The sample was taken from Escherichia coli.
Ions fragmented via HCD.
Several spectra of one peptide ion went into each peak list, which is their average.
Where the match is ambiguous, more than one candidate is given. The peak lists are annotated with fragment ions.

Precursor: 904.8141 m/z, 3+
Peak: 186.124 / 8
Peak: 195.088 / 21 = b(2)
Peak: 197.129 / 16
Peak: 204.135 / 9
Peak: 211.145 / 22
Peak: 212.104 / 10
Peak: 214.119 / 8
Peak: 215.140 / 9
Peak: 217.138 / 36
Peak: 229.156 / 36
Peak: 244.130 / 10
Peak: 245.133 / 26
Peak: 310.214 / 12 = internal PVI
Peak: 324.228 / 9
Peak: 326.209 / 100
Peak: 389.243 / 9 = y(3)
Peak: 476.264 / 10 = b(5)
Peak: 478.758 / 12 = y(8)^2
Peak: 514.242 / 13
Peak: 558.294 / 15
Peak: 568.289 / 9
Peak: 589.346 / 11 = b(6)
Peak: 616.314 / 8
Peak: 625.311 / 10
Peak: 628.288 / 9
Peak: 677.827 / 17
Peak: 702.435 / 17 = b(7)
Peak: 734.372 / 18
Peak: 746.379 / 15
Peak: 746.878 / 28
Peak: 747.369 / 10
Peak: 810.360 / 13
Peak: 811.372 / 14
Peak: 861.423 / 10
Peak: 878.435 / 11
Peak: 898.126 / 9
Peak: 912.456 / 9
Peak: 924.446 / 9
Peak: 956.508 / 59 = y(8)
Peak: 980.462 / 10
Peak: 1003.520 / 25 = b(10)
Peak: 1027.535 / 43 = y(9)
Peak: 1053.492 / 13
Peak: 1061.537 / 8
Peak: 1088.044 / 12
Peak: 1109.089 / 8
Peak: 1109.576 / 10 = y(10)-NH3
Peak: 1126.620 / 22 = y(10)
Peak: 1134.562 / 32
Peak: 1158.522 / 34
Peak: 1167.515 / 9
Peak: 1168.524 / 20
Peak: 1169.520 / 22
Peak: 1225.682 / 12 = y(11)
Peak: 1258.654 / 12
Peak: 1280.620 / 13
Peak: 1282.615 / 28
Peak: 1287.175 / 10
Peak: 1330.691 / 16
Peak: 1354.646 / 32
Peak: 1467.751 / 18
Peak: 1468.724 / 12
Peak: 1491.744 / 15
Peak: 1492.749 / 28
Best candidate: HGPLALIDADM[Carboxy]PVIVVAPNNELLEK (0.90)
Chemical formula: C121H198N30O38S | Calculated monoisotopic mass: 2711.4204 Da | Protein match: Glutamine--fructose-6-phosphate aminotransferase [isomerizing] (glmS, P17169) | Position in protein: 505-529 | Taxon: Escherichia coli | Residues whose order the peaks leave open: H1-G2, P3-A5, D8-D10, M11-I14, P18-L22, L23-K25